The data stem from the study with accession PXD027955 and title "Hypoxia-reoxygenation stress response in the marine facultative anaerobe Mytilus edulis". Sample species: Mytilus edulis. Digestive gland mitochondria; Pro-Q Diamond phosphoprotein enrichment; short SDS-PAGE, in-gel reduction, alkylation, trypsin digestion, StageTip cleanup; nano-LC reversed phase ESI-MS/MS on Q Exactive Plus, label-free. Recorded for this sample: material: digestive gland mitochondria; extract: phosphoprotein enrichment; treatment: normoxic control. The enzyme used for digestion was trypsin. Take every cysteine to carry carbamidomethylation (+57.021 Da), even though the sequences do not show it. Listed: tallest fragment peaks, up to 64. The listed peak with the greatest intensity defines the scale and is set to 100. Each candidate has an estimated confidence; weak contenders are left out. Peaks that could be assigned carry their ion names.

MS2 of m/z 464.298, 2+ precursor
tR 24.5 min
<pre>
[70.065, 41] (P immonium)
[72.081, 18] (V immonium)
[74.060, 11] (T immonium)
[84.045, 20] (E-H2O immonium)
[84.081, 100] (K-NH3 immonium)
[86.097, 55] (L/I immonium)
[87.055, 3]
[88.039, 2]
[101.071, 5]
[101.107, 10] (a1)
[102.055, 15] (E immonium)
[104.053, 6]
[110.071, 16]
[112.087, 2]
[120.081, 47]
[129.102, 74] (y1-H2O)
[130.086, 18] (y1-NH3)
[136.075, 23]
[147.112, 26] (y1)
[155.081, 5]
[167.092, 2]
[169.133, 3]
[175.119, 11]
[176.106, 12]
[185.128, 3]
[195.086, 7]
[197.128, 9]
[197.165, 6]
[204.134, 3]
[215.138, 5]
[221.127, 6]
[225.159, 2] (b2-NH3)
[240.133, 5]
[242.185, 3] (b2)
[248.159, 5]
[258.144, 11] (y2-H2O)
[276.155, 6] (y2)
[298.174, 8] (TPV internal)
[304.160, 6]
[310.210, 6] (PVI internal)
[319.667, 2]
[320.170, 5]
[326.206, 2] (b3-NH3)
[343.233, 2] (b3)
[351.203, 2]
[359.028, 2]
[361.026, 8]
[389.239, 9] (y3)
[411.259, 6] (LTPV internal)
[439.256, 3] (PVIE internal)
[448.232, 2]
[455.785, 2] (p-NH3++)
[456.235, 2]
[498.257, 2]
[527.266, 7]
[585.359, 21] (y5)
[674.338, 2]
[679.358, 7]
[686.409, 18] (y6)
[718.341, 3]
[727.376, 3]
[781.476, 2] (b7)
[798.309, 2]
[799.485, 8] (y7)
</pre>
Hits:
1. KLTPVIEK - 99%
Molecular formula: C43H78N10O12 | Matched intensity: 67% | Protein match: ENPP1_3 (MEDL_11298, A0A8S3QI48) | Observed mass: 926.581 Da | Order not fixed by the main ion series: P4-V5